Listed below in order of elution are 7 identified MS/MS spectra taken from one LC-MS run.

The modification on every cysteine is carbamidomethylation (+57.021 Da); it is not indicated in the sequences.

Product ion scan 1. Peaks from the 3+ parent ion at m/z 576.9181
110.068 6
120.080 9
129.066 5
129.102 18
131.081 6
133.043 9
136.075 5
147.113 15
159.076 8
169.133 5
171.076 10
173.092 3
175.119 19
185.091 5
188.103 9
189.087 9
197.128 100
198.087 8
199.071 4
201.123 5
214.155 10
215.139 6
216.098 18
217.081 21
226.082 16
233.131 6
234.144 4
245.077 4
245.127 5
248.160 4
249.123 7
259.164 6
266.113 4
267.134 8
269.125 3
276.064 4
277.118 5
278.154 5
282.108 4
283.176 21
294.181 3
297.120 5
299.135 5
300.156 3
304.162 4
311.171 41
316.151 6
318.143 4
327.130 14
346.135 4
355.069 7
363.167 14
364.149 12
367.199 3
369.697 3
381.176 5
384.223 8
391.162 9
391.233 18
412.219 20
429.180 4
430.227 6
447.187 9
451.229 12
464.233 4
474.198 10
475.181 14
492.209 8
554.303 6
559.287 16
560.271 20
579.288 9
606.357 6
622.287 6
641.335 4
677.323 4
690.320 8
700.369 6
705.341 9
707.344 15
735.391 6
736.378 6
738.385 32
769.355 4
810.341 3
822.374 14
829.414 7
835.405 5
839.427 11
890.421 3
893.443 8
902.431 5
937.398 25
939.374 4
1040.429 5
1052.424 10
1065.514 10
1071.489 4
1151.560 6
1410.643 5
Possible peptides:
1) TGCDETGDGTESKPFK - probable
Calculated mass: 1727.7308 Da
Share of listed intensity explained: 12%
Bond coverage: 8 of 15
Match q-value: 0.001
Peak assignments:
y1: 147.113
y2: 294.181
y3: 391.233
y5: 606.357
y6: 735.391
y10: 1065.514
y13: 1410.643
b2: 159.076
y1-H2O: 129.102
a2: 131.081
immonium F: 120.080
immonium C(cam): 133.043
Apparently also in the isolation window: TDDDQQFER, 2+, precursor 577.24. Ions: y1 175.119, b2 217.081, y2 304.162, y3 451.229, y4 579.288, y5 707.344, y6 822.374, y7 937.398, y8 1052.424

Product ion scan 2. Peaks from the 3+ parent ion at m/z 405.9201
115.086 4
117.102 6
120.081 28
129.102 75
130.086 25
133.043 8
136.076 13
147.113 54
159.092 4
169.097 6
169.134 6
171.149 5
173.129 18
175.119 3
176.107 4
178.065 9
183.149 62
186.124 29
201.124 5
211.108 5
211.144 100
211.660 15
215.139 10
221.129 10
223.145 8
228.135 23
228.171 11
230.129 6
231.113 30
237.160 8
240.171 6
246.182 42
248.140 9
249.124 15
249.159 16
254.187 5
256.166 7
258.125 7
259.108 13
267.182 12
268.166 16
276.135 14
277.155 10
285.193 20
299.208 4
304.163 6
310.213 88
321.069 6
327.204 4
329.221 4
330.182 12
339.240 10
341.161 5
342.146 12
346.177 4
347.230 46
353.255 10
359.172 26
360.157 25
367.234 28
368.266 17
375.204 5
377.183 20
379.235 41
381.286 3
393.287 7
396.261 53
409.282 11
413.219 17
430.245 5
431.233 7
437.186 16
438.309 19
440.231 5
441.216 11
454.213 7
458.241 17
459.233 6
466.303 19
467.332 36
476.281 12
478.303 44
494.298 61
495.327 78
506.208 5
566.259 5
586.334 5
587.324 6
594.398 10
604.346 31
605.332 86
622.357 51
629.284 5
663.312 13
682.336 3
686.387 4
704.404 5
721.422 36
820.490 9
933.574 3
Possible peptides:
1) GKPLVVQFTVK - confident
Calculated mass: 1214.7387 Da
Share of listed intensity explained: 73%
Bond coverage: 9 of 10
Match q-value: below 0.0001
Peak assignments:
y1: 147.113
y2: 246.182
y3: 347.230
y4: 494.298
y5: 622.357
y6: 721.422
y7: 820.490
y8: 933.574
b2: 186.124
b4: 396.261
b5: 495.327
b6: 594.398
y1-H2O: 129.102
y1-NH3: 130.086
y2-H2O: 228.171
y3-H2O: 329.221
y5-H2O: 604.346
y5-NH3: 605.332
y6-NH3: 704.404
b2-NH3: 169.097
b4-NH3: 379.235
b5-NH3: 478.303
a4: 368.266
a5: 467.332
int(TV-CO): 173.129
int(PL-CO): 183.149
int(TV): 201.124
int(PL): 211.144
int(FT-CO): 221.129
int(VQ): 228.135
int(FT-H2O): 231.113
int(QF-CO): 248.140
int(FT): 249.124
int(QF): 276.135
int(PLV): 310.213
int(VVQ): 327.204
int(KPL): 339.240
int(QFT-H2O): 359.172
int(VQF): 375.204
int(QFT): 377.183
int(PLVV): 409.282
int(KPLV): 438.309
immonium F: 120.081

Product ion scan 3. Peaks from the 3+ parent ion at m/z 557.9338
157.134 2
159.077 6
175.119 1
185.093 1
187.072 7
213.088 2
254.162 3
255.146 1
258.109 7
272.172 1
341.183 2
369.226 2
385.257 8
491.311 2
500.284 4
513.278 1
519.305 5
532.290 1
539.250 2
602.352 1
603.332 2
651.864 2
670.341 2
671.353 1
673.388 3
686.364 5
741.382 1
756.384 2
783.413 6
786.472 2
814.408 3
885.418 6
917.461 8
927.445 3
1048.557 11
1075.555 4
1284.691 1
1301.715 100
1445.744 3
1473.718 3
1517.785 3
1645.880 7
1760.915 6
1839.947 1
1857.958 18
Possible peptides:
1) TM(+15.99)VEFLGQM(+15.99)AYPPR - probable
Calculated mass: 1670.7797 Da
Share of listed intensity explained: 7%
Bond coverage: 5 of 13
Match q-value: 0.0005
Peak assignments:
y1: 175.119
y2: 272.172
y3: 369.226
y4: 532.290
y5: 603.332
y2-H2O: 254.162
y2-NH3: 255.146
y6-CH4SO: 686.364
b2-CH4SO: 185.093

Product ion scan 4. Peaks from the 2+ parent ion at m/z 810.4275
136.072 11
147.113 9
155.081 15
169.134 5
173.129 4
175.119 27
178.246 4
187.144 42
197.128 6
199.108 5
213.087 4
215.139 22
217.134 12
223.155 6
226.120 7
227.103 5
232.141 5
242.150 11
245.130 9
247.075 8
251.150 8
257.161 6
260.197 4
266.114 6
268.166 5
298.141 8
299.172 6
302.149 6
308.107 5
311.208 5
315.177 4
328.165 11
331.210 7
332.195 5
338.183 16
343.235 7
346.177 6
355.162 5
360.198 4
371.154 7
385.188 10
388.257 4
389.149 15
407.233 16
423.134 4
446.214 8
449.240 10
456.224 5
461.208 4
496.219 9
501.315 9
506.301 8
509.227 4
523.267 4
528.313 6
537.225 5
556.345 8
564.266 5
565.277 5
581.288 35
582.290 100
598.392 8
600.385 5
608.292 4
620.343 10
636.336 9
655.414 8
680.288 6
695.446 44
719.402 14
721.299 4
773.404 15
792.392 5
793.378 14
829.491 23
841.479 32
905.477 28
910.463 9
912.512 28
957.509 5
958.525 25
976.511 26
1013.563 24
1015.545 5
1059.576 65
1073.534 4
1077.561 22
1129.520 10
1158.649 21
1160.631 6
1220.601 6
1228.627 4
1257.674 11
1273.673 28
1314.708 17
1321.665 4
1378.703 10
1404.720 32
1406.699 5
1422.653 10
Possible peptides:
1) LQGPFTAGEVNVM(+15.99)LK - probable
Calculated mass: 1618.8389 Da
Share of listed intensity explained: 23%
Bond coverage: 10 of 14
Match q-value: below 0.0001
Peak assignments:
y1: 147.113
y2: 260.197
y3: 407.233
y4: 506.301
y5: 620.343
y8: 905.477
y9: 976.511
y10: 1077.561
y13: 1378.703
b2: 242.150
b3: 299.172
y3-CH4SO: 343.235
y5-CH4SO: 556.345
y6-CH4SO: 655.414
y8-CH4SO: 841.479
y9-CH4SO: 912.512
y10-CH4SO: 1013.563
y11-CH4SO: 1160.631
y13-CH4SO: 1314.708
Apparently also in the isolation window: TIMDVTETQVAVVGR, 2+, precursor 809.93. Ions: y1 175.119, b2 215.139, y2 232.141, y3 331.210, b3 346.177, b4 461.208, y5 501.315, y6 600.385, y8 829.491, y10 1059.576, y11 1158.649, y12 1273.673, y13 1404.720

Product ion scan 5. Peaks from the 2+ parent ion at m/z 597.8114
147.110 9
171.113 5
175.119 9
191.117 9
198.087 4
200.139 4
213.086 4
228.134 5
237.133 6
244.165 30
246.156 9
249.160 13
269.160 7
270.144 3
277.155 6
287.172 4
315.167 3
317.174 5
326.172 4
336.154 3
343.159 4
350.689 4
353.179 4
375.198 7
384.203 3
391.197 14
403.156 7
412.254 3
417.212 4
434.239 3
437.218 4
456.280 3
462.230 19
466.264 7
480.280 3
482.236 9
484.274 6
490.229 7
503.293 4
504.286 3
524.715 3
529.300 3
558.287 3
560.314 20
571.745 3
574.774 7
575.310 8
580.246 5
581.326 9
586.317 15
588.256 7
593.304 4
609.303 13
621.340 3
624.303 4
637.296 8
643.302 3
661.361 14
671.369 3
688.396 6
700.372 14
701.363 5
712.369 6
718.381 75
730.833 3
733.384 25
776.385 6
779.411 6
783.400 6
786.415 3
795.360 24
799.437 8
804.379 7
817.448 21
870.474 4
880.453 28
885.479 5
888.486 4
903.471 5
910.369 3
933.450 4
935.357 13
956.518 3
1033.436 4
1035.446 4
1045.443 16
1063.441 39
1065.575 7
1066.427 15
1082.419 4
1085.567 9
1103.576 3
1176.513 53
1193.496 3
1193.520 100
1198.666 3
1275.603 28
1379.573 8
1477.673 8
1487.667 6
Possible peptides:
1) GGSLFFGGIDPK - probable
Calculated mass: 1193.6081 Da
Share of listed intensity explained: 15%
Bond coverage: 5 of 11
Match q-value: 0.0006
Peak assignments:
y2: 244.165
y5: 529.300
y6: 586.317
y7: 733.384
y8: 880.453
b4: 315.167
b5: 462.230
b6: 609.303
b10-H2O: 933.450
a4: 287.172
a5: 434.239
Apparently also in the isolation window: LYNLALGGTAVGTGLNTR, 3+, precursor 597.66. Ions: y1 175.119, b2 277.155, b3 391.197, y4 503.293, y5 560.314, y6 661.361, b6 688.396, y7 718.381, y8 817.448, y9 888.486, y12 1103.576

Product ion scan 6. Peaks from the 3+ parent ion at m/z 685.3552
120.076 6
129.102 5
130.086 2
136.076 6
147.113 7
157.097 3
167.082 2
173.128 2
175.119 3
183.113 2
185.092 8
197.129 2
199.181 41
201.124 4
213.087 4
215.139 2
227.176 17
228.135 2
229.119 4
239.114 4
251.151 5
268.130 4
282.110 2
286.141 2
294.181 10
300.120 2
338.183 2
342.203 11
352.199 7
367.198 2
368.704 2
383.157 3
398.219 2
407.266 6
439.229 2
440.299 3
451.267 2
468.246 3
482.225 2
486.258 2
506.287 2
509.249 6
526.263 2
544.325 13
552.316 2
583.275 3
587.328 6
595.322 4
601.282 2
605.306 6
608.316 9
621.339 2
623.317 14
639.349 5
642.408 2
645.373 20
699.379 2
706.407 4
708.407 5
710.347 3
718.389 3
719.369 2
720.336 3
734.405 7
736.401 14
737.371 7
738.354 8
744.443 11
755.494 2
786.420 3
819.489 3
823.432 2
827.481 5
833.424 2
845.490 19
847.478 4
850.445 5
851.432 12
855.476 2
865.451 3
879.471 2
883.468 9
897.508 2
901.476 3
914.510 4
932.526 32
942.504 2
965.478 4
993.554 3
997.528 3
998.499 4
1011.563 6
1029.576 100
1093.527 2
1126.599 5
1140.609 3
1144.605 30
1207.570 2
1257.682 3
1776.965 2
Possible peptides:
1) RLGIM(+15.99)FINQDLEVYNGR - probable
Calculated mass: 2053.0415 Da
Share of listed intensity explained: 12%
Bond coverage: 11 of 16
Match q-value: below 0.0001
Peak assignments:
y1: 175.119
y4: 509.249
y5: 608.316
y6: 737.371
y7: 850.445
y8: 965.478
y9: 1093.527
y10: 1207.570
b4: 440.299
b5: 587.328
b6: 734.405
b7: 847.478
y6-NH3: 720.336
y7-NH3: 833.424
a6: 706.407
a7: 819.489
immonium Y: 136.076
Apparently also in the isolation window: LLDPSTVTHLFK, 2+, precursor 685.89. Ions: y1 147.113, b2 227.176, y2 294.181, b3 342.203, y3 407.266, y4 544.325, y5 645.373, y6 744.443, y7 845.490, y8 932.526, y9 1029.576, y10 1144.605, y11 1257.682

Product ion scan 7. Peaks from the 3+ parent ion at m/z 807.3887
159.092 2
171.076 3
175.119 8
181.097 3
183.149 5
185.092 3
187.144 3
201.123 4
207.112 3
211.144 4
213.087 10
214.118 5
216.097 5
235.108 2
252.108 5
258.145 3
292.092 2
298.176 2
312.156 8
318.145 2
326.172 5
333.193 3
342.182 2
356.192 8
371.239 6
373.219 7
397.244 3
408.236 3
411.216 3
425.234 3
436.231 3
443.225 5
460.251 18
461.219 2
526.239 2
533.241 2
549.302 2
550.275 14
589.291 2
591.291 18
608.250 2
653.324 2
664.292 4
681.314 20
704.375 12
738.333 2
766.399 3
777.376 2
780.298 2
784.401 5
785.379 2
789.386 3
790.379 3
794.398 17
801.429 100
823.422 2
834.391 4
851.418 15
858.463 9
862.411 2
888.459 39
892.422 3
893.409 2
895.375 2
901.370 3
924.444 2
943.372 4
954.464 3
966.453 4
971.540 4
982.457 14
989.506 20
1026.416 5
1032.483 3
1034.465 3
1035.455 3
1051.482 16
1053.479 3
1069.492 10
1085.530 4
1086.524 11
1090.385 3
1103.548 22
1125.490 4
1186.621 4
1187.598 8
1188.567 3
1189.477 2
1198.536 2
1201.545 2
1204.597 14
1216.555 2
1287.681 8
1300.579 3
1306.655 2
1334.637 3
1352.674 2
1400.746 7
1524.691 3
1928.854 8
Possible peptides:
1) ALNHNMLGMSFTNTSPLMSPTR - confident
Calculated mass: 2419.1447 Da
Share of listed intensity explained: 71%
Bond coverage: 17 of 21
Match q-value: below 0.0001
Peak assignments:
y1: 175.119
y3: 373.219
y4: 460.251
y5: 591.291
y6: 704.375
y7: 801.429
y8: 888.459
y9: 989.506
y10: 1103.548
y11: 1204.597
y14^2: 785.379
b4: 436.231
b5: 550.275
b6: 681.314
b7: 794.398
b8: 851.418
b9: 982.457
b10: 1069.492
b11: 1216.555
y3-NH3: 356.192
y4-NH3: 443.225
y7-NH3: 784.401
y10-H2O: 1085.530
y10-NH3: 1086.524
y12-NH3: 1334.637
b5-NH3: 533.241
b6-NH3: 664.292
b7-NH3: 777.376
b8-NH3: 834.391
b10-H2O: 1051.482
b10-H2O^2: 526.239
b12-NH3: 1300.579
a4: 408.236
a7: 766.399
a8: 823.422
a9: 954.464
a11: 1188.567
int(PL-CO): 183.149
int(SP): 185.092
int(SF-CO): 207.112
int(PL): 211.144
int(TN): 216.097
int(SF): 235.108
int(NH): 252.108
int(SPL): 298.176
int(PLM): 342.182

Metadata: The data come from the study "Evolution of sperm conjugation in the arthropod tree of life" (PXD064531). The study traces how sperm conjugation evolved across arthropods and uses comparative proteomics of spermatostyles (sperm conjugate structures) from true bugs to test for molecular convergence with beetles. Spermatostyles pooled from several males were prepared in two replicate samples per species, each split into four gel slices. Sample details: organism: Cuerna striata; material: spermatostyles (pooled from several males); extract: SDS-PAGE gel slice, in-gel tryptic digest; fraction: gel slice 3. Digestion enzyme: trypsin. Instrument | Orbitrap Fusion Lumos.